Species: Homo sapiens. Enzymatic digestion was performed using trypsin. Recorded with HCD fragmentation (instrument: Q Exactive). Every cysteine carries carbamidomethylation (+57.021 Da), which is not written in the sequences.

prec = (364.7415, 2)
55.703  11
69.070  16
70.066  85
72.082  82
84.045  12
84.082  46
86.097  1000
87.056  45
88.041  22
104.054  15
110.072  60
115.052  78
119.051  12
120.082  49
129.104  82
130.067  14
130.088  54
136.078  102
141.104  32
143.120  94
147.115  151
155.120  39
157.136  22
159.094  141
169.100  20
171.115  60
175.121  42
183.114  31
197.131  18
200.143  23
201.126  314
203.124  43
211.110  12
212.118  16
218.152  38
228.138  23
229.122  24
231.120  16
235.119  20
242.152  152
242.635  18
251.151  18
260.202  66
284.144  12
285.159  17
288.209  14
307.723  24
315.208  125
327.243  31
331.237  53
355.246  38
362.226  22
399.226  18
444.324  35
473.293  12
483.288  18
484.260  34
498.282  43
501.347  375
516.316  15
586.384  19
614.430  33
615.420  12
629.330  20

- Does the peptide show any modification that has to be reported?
  No, nothing to report.

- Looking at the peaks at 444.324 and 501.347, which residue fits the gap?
  A gap of 57.023 fits glycine (G), residue mass 57.021.

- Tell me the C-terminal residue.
  K, lysine.

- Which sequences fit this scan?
  - NLGLLAK, 0.99

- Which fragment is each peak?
  * 86.097 = Imm-L/I
* 501.347 = y(5)
* 201.126 = y(2)-NH3
* 147.115 = y(1)
* 143.120 = internal-LG-CO
* 129.104 = y(1)-H2O
* 171.115 = internal-LG
* 130.088 = y(1)-NH3
* 331.237 = y(3)
* 84.082 = Imm-K-NH3
* 87.056 = a(1)
* 218.152 = y(2)
* 444.324 = y(4)
* 614.430 = y(6)
* 307.723 = y(6)^2
* 200.143 = a(2)
* 228.138 = b(2)
* 285.159 = b(3)
* 211.110 = b(2)-NH3

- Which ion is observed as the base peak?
  At m/z 86.097 the ion is Imm-L/I, which denotes the immonium ion of leucine or isoleucine.

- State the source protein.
  Protein mono-ADP-ribosyltransferase PARP4 (PARP4, Q9UKK3), residues 339 to 345.